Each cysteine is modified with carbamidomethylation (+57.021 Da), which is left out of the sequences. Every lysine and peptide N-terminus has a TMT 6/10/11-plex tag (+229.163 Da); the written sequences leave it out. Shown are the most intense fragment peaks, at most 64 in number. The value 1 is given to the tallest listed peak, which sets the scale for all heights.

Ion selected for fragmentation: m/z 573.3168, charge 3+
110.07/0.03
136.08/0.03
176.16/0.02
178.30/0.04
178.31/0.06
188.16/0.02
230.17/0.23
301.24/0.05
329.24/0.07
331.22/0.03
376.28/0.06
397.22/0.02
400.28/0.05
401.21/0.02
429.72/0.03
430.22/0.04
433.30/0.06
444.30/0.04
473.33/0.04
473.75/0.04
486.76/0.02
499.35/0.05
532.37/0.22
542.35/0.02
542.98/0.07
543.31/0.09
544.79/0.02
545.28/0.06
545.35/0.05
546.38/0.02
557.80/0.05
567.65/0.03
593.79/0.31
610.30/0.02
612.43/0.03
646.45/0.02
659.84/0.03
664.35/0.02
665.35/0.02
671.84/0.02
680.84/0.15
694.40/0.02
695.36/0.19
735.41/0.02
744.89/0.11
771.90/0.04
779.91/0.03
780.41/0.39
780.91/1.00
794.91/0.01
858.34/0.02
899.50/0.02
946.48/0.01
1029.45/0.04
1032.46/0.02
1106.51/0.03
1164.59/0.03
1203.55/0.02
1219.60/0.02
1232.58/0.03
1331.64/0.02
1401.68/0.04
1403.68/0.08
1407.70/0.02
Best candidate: VAVICGYGDVGK with a sodium ion in place of a proton (+21.982 Da); the site is not settled
Match probability: 0.90
Neutral mass: 1716.929 Da
Ion assignments: 136.08 -> immonium Y | 230.17 -> intact tag | 301.24 -> a1 | 329.24 -> b1 | 376.28 -> y1 | 400.28 -> b2 | 433.30 -> y2 | 473.75 -> y7++ | 499.35 -> b3 | 532.37 -> y3 | 567.65 -> p-NH3+++ | 610.30 -> y9++ | 612.43 -> b4 | 659.84 -> y10++ | 695.36 -> y11++ | 946.48 -> y7 | 1106.51 -> y8 | 1219.60 -> y9

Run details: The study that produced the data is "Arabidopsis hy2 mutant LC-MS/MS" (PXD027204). This one is from Arabidopsis thaliana. Recorded for this sample: strain: Col-4; material: seedlings; genotype: wild type; medium: half-strength Murashige and Skoog, 1% sucrose, agar; fraction: 5. Proteins were digested with trypsin. How were the spectra acquired? On Orbitrap Fusion Lumos, using HCD.